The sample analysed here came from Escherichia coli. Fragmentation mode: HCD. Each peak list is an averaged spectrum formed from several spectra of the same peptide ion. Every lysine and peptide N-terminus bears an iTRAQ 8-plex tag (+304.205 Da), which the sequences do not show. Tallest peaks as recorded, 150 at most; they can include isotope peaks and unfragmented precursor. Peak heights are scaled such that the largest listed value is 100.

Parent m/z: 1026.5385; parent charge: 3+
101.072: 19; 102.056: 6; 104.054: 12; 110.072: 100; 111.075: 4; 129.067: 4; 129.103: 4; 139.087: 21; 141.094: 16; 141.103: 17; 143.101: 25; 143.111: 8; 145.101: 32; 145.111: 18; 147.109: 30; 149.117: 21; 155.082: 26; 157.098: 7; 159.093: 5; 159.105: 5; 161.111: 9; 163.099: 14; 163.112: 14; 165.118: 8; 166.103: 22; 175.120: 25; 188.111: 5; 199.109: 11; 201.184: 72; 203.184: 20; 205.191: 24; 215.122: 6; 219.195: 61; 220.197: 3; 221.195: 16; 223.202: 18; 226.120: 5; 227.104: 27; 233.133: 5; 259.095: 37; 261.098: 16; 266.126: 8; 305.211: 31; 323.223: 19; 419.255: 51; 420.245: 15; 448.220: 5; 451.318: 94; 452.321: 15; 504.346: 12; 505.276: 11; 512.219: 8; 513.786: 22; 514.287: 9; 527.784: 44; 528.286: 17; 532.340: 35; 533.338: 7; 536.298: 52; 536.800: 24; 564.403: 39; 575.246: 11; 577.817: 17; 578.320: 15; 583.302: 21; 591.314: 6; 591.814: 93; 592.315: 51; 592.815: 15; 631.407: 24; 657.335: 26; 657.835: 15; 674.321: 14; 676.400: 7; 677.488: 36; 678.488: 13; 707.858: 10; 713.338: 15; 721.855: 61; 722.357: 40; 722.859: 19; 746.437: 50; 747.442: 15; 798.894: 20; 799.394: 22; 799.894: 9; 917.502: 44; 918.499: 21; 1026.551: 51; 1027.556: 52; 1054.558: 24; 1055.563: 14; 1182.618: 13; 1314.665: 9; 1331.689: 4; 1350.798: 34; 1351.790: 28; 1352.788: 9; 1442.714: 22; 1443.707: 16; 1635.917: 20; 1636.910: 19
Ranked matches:
* NIVDGNHQMEPGMPESFNVLLK: 99%
Mods: only the fixed ones
Theoretical neutral mass: 3076.5935 Da
Explained intensity: 63%
Taxon: Escherichia coli
What each peak is: 101.072 is immonium Q, 102.056 is immonium E, 104.054 is immonium M, 110.072 is immonium H, 111.075 is immonium H iso1, 155.082 is int PG, 199.109 is int EP-CO, 227.104 is int EP, 266.126 is int HQ, 305.211 is whole tag, 419.255 is b1, 448.220 is int SFNV, 451.318 is y1, 452.321 is y1 iso1, 504.346 is a2, 512.219 is int PGMPE, 527.784 is b7++, 528.286 is b7++ iso1, 532.340 is b2, 533.338 is b2 iso1, 564.403 is y2, 575.246 is int PESFN, 583.302 is b8-NH3++, 591.814 is b8++, 592.315 is b8++ iso1, 592.815 is b8++ iso2, 631.407 is b3, 657.335 is b9++, 657.835 is b9++ iso1, 674.321 is int PESFNV, 677.488 is y3, 678.488 is y3 iso1, 713.338 is b10-NH3++, 721.855 is b10++, 722.357 is b10++ iso1, 722.859 is b10++ iso2, 746.437 is b4, 747.442 is b4 iso1, 798.894 is b12++, 799.394 is b12++ iso1, 799.894 is b12++ iso2, 917.502 is b6, 918.499 is b6 iso1, 1026.551 is precursor+++, 1054.558 is b7, 1055.563 is b7 iso1, 1182.618 is b8, 1350.798 is y9, 1351.790 is y9 iso1, 1352.788 is y9 iso2, 1442.714 is b10, 1443.707 is b10 iso1, 1635.917 is y12, 1636.910 is y12 iso1